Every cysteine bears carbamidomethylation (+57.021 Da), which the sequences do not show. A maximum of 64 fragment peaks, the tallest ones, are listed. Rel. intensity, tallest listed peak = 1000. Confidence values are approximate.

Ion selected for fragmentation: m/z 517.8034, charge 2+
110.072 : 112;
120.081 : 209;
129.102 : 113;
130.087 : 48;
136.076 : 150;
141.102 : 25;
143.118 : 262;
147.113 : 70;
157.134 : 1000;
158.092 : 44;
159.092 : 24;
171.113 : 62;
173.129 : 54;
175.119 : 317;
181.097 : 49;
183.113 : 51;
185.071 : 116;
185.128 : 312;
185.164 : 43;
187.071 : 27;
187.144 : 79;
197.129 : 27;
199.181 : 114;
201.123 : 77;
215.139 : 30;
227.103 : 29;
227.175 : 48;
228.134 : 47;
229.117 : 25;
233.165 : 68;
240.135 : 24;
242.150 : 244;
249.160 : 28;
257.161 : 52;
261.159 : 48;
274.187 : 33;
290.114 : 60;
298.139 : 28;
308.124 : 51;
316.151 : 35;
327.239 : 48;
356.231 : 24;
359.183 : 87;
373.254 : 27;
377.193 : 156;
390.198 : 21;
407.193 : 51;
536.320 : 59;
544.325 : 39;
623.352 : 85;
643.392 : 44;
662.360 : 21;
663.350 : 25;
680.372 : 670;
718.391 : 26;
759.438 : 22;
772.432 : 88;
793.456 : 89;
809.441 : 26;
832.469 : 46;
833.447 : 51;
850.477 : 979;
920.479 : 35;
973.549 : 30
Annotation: a2 = 157.134, y8 = 850.477, y6 = 680.372, y1 = 175.119, b2 = 185.128, int. IG-CO = 143.118, b3 = 242.150, Imm-Y = 136.076, y7 = 793.456, y5 = 623.352, int. IG = 171.113, int. GSY-H2O = 290.114, y4 = 536.320, y2-NH3 = 257.161, y8-NH3 = 833.447, int. GSY = 308.124, int. GSYV = 407.193, int. GIG = 228.134, y8-H2O = 832.469, y1-NH3 = 158.092, y2 = 274.187, y3 = 373.254, y6-NH3 = 663.350, y3-NH3 = 356.231
ID: AIGIGSYVVR
Confidence: near certain
Modifications: none; Chemical formula: C47H79N13O13; Monoisotopic mass: 1033.5920 Da; Matched intensity: 68%; Order taken from the database: A1-I2

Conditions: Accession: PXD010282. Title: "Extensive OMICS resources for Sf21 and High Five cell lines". Organisms in this study: Spodoptera frugiperda and Trichoplusia ni. The sample: strain: Sf21; material: cells; extract: tryptic peptides, high pH reversed-phase prefractionated; method: MaxQuant Andromeda peak list, HCD FTMS. The digestion used trypsin. Fragment peaks have been charge-reduced to 1+ wherever their charge could be determined.